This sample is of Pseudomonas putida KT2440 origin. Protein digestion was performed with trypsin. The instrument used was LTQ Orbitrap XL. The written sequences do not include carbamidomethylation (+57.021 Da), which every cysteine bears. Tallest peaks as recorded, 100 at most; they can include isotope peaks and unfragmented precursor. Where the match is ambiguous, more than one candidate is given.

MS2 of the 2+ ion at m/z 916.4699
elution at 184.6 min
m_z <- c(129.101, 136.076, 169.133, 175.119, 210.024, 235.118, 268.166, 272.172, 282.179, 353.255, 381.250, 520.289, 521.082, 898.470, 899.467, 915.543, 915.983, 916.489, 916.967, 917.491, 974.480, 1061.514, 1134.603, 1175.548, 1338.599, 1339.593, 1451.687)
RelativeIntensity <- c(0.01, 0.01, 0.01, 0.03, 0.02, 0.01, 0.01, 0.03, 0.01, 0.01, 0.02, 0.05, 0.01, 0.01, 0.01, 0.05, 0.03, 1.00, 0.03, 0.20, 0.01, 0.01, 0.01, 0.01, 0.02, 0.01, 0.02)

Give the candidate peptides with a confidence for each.
LPAVIYNSPYYGFATR (prob. 90%)

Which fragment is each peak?
136.076: Imm-Y
175.119: y1
268.166: internal PAV
282.179: b3
353.255: a4
381.250: b4
974.480: y8
1061.514: y9
1175.548: y10
1338.599: y11
1339.593: y11 iso1
1451.687: y12

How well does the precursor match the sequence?
m/z (calc) = 916.4725; error = -2.8 ppm.

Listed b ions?
b3 and b4.